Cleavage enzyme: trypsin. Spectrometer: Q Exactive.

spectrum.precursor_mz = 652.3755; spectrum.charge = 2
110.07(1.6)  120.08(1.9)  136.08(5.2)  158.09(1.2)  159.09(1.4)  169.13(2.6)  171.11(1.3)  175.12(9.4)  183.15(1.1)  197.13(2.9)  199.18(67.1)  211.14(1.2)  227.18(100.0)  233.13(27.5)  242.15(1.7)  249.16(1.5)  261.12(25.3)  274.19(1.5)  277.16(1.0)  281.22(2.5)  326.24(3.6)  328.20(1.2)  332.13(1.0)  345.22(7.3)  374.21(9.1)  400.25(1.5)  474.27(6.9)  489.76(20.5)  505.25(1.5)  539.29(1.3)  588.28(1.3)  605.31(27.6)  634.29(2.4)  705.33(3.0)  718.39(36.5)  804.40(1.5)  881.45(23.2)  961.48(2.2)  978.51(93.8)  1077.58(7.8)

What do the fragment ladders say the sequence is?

The precursor, m/z 652.3755 with charge state 2+, has neutral mass 1302.736 Da.

Starting from water plus a proton (19.018), the y series reads from the C-terminus:
y1 175.12: +156.10 = R
y2 274.19: +99.07 = V
y3 345.22: +71.03 = A
y4 474.27: +129.05 = E
y5 605.31: +131.04 = M
y6 718.39: +113.08 = L/I
y7 881.45: +163.06 = Y
y8 978.51: +97.06 = P
y9 1077.58: +99.07 = V
Intact peptide (MH+) less the final y ion: 226.16 = tentatively L/I + L/I

b series (read from the N-terminus; start 1.007, a proton):
b2 227.18: +226.17 = tentatively L/I + L/I
b3 326.24: +99.06 = V

Result: <gap 226.17>VPYLMEAVR, incomplete where a mass is shown. L stands for leucine or isoleucine, which have the same mass.

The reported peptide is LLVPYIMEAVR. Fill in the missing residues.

The gap of 226.17 is LL, calculated 226.168.
Its calculated mass is 1302.737 Da, and the precursor gives 1302.736.

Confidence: high
Assignments: 227.18 -> b2, 978.51 -> y8, 199.18 -> a2, 718.39 -> y6, 605.31 -> y5, 233.13 -> int PY-CO, 261.12 -> int PY, 881.45 -> y7, 489.76 -> y8++, 175.12 -> y1, 374.21 -> int PYI, 1077.58 -> y9, 345.22 -> y3, 474.27 -> y4, 136.08 -> imm Y, 326.24 -> b3, 705.33 -> int PYIMEA, 197.13 -> int VP, 169.13 -> int VP-CO, 634.29 -> int PYIME, 961.48 -> y8-NH3, 274.19 -> y2, 249.16 -> int YI-CO, 505.25 -> int PYIM, 539.29 -> y9++, 588.28 -> y5-NH3, 171.11 -> int AV, 158.09 -> y1-NH3, 328.20 -> y3-NH3, 277.16 -> int YI, 332.13 -> int MEA